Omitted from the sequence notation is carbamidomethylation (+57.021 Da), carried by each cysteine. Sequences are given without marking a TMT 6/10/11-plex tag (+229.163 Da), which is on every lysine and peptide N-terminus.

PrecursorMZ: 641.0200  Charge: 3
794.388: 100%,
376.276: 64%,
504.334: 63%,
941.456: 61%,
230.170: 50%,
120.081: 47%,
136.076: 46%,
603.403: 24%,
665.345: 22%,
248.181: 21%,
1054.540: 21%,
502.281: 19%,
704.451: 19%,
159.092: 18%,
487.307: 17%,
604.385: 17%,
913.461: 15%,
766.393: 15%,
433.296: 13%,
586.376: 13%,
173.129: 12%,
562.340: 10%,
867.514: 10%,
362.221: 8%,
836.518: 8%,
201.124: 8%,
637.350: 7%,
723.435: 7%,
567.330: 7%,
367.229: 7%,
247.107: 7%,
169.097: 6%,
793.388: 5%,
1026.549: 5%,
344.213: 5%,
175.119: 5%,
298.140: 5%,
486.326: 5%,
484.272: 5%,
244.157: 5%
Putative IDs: {"NGTYEFLYTVQK": "99%"}
Formula: C84[13C]8H139N17[15N]2O25
Theoretical neutral mass: 1920.0399 Da
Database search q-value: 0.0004
Taxon: Homo sapiens
Precursor neutral mass: 1920.038 Da
Marked peaks:
  794.388 b5+
  376.276 y1+
  504.334 y2+
  941.456 b6+
  230.170 tag ion
  120.081 Imm-F
  136.076 Imm-Y
  603.403 y3+
  665.345 b4+
  1054.540 b7+
  502.281 b3+
  704.451 y4+
  487.307 y2-NH3+
  913.461 a6+
  766.393 a5+
  586.376 y3-NH3+
  173.129 int TV-CO
  867.514 y5+
  201.124 int TV
  637.350 a4+
  1026.549 a7+
  344.213 b1+
  486.326 y2-H2O+
  484.272 b3-H2O+
  244.157 y2-NH3++

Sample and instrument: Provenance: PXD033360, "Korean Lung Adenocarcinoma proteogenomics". In terms of species, the sample is from Homo sapiens. Experimental condition: material: lung tissue; clinical group: never-smoker lung adenocarcinoma without EGFR or ALK alteration; extract: tryptic peptides, high-pH reversed-phase fraction, global proteome; fraction: 8. Enzyme: trypsin. The peptide ions were fragmented by HCD; the mass spectrometer was Q Exactive.